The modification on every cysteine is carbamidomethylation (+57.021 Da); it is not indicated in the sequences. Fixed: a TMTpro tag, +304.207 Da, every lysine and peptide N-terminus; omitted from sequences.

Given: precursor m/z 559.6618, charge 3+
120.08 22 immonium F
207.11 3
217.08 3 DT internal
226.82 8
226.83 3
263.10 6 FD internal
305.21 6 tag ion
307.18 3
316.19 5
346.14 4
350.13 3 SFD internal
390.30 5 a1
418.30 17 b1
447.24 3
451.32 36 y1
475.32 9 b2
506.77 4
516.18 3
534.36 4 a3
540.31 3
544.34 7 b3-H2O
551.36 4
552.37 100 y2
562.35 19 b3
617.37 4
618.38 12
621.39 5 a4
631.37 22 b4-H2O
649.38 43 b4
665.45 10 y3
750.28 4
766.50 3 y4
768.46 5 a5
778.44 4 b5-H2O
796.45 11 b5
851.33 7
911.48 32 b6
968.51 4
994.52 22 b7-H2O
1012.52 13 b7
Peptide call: IGSSFDTITK
Match confidence: 99%
Not ruled out: none
Modifications: only the fixed ones
Molecular formula: C63[13C]14H127N13[15N]4O23
Precursor error: -0.4 ppm
Bonds covered: 9 of 9
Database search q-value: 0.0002
Observed mass: 1675.964 Da

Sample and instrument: Peptides were produced with trypsin as the protease. Tandem mass spectra were obtained on Orbitrap Fusion Lumos.